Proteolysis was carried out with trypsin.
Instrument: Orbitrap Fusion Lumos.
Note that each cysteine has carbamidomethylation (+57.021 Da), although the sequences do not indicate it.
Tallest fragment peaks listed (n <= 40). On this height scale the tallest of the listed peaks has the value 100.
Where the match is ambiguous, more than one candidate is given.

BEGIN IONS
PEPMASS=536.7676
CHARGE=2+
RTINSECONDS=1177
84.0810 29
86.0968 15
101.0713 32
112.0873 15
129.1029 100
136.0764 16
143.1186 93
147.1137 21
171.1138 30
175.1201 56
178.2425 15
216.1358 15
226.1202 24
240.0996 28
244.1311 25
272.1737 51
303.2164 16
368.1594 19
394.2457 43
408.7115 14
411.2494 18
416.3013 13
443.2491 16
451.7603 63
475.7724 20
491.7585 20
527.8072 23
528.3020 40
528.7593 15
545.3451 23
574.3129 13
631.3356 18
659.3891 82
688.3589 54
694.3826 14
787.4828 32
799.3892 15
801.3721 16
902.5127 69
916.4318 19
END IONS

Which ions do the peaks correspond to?
| m/z | ion |
|---|---|
| 175.1201 | y1+ +R |
| 272.1737 | y2+ +P |
| 240.0996 | b2+ +(pyro)-QQ |
| 368.1594 | b3+ +Q |
| 801.3721 | b7+ |
| 411.2494 | y3-NH3+ |
| 574.3129 | y4-NH3+ |
| 631.3356 | y5-NH3+ |
| 688.3589 | y6-NH3+ |
| 408.7115 | y7-NH3++ |
| 101.0713 | Imm-Q |
| 112.0873 | Imm-R-NH3 |
| 136.0764 | Imm-Y |

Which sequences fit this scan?
(pyro)-QQQGGYRPR
Estimated confidence: confident
Apparently also in the isolation window: GIDKNEIKR (2+), giving b2+ 171.1138, y2+ 303.2164, y3+ 416.3013, y4+ 545.3451, y5+ 659.3891, y6+ 787.4828, y7+ 902.5127